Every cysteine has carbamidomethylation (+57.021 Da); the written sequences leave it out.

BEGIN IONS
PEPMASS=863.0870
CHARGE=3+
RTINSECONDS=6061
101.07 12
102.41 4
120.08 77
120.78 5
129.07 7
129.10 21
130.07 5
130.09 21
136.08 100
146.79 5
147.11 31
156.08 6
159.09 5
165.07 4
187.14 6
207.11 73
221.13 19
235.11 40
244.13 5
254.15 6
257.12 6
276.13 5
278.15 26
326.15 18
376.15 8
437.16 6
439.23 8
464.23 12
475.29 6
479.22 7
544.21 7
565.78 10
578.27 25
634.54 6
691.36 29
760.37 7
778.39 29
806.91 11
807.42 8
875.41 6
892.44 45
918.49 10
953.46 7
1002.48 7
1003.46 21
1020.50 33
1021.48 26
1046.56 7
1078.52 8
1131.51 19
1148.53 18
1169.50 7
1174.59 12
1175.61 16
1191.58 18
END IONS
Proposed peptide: YASDLDKVEGLTFQQNSLNWMK (99%)
Precursor error: -1.3 ppm
Bond coverage: 14 of 21
Protein: Angiotensinogen (AGT, P01019)
Residues: 340-361
Organism: Homo sapiens
Order not shown by the fragments: Y1-A2, S3-D4, L5-V8, T12-F13, Q15-N16
What each peak is:
ion	m/z
y1	147.11
y2	278.15
y3	464.23
y4	578.27
y5	691.36
y6	778.39
y8	1020.50
y9	1148.53
b2	235.11
b4	437.16
b8	892.44
b9	1021.48
b10	1078.52
b11	1191.58
y1-H2O	129.10
y1-NH3	130.09
y6-H2O	760.37
y8-H2O	1002.48
y9-NH3	1131.51
y9-H2O++	565.78
b8-NH3	875.41
b9-H2O	1003.46
a2	207.11
int(DK)	244.13
int(QQ)	257.12
int(FQ)	276.13
imm. Q	101.07
imm. F	120.08
imm. Y	136.08
imm. W	159.09

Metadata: The sample under study is from Homo sapiens. Recorded for this sample: material: cerebrospinal fluid; method: label-free nanoLC-MS/MS, Q Exactive DDA Top12. Fragmentation was done with HCD.